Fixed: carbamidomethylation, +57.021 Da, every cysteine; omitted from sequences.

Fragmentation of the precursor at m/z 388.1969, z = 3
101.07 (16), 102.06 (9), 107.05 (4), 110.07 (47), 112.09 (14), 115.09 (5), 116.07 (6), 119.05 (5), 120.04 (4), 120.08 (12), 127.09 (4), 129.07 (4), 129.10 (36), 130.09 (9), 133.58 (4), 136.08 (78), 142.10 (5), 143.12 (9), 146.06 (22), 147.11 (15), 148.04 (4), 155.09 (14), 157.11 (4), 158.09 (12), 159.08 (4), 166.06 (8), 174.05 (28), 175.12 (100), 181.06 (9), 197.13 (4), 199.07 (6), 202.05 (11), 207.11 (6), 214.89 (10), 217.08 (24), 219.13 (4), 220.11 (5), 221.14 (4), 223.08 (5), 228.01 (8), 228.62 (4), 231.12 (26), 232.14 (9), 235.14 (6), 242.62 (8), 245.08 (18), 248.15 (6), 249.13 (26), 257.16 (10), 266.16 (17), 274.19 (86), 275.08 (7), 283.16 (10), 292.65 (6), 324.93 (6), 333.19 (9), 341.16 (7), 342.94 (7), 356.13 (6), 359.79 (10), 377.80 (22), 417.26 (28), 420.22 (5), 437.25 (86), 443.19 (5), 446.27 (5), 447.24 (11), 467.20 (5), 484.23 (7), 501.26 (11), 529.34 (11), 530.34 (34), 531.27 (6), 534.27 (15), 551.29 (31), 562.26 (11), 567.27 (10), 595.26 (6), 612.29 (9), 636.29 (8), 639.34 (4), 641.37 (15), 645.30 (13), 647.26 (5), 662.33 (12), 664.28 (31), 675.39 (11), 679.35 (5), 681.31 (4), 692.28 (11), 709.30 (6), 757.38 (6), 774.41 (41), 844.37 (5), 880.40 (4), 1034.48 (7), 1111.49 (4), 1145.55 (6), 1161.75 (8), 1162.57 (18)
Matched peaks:
y1+	175.12
y2+	274.19
y3+	437.25
y3++	219.13
y4+	551.29
y5+	679.35
y7+	1034.48
b2+	266.16
b2++	133.58
b3+	484.23
b3++	242.62
b4+	612.29
y1-H2O+	157.11
y1-NH3+	158.09
y2-NH3+	257.16
y3-NH3+	420.22
y4-NH3+	534.27
y5-NH3+	662.33
y6-NH3+	880.40
b2-H2O+	248.15
b2-NH3+	249.13
b3-NH3+	467.20
b4-NH3+	595.26
b5-NH3+	709.30
precursor+	1162.57
int. HW(+31.99)	356.13
imm(Q)	101.07
imm(H)	110.07
imm(R-NH3)	112.09
imm(Y)	136.08
Sequences that fit:
* KHW(+31.99)QNYVR - 90%
Mods: dioxidation on W3; Elemental formula: C52H75N17O14; Calculated mass: 1161.5679 Da; Measured neutral mass: 1161.569 Da; Order not fixed by the main ion series: none

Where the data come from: This one is from Nicotiana benthamiana. Sample details: material: leaf; extract: streptavidin-enriched biotinylated proteins; treatment: biotin labelling; method: Q Exactive HF, top7; pooled peak list. The peptides result from digestion with trypsin. The software merged each recognised isotope cluster into one peak at charge 1.